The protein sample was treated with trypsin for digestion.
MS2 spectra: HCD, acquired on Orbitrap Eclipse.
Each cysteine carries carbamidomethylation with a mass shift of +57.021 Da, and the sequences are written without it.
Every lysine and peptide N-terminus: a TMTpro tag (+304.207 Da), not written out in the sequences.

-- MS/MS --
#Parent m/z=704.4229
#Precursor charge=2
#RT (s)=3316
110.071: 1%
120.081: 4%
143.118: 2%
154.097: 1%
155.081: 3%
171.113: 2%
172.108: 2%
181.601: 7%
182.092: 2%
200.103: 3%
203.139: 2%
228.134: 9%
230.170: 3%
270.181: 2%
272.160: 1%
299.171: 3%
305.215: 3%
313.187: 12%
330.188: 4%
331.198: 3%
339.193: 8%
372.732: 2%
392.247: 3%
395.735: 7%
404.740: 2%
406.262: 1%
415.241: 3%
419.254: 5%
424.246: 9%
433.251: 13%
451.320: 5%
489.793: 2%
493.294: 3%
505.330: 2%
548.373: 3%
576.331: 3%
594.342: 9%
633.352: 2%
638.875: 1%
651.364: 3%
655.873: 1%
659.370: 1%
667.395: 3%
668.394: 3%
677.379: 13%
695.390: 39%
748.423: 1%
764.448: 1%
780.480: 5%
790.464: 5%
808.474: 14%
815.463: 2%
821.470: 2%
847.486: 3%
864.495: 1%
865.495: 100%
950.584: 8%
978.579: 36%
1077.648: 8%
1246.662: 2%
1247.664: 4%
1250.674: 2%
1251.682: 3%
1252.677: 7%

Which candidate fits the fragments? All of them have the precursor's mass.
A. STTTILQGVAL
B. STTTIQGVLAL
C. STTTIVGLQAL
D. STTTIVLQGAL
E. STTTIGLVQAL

E, sequence STTTIGLVQAL. Matched b and y fragment ions: 6 for A, 6 for B, 8 for C, 6 for D and 10 for E.

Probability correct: 0.99
Identified fragments: 203.139 y2, 331.198 y3, 392.247 b1, 493.294 b2, 594.342 b3, 695.390 b4, 808.474 b5, 865.495 b6, 978.579 b7, 1077.648 b8, 313.187 y3-H2O, 576.331 b3-H2O, 677.379 b4-H2O, 790.464 b5-H2O, 847.486 b6-H2O, 667.395 a4, 780.480 a5, 950.584 a7, 143.118 int(IG-CO), 171.113 int(IG), 172.108 int(QA-CO), 200.103 int(QA), 228.134 int(VQ), 270.181 int(GLV), 272.160 int(TIG), 299.171 int(VQA), 305.215 tag ion